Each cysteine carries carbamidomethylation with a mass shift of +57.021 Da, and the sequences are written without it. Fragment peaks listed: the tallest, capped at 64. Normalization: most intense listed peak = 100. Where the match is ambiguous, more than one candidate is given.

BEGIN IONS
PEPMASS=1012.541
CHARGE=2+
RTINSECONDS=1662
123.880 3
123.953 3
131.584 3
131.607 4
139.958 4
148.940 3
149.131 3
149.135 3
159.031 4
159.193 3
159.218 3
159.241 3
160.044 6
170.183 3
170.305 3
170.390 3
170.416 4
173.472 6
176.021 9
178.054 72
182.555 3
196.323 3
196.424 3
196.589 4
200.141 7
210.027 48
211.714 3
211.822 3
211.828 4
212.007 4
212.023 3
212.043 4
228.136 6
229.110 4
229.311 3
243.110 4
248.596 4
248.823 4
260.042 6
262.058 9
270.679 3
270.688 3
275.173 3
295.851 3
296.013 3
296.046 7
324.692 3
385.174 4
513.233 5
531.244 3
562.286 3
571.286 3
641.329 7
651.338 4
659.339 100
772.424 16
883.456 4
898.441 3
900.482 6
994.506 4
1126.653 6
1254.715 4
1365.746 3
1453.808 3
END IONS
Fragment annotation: [(275.173, "y2+"), (562.286, "y5+"), (659.339, "y6+"), (772.424, "y7+"), (900.482, "y8+"), (1126.653, "y10+"), (1254.715, "y11+"), (1453.808, "y13+"), (228.136, "b2+"), (571.286, "b5+"), (898.441, "b8+"), (1365.746, "b12+"), (641.329, "y6-H2O+"), (883.456, "y8-NH3+"), (994.506, "b9-NH3+"), (200.141, "a2+"), (385.174, "PGTE internal"), (513.233, "PGTEQ internal")]
Top candidate: NINQTAQQLLQIPGTEQK - 0.99
PTMs: none
Explained intensity: 39%
Cleavages seen: 9 of 17
Species: Kuenenia stuttgartiensis

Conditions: Organism of origin: Candidatus Kuenenia stuttgartensis. Experimental condition: run type: fraction series; strain: CSTR1; material: cell extract; extract: size exclusion fraction F17 (0.5 mL); fraction: F17. The protease here was trypsin. Spectra were recorded on Orbitrap Fusion using HCD fragmentation.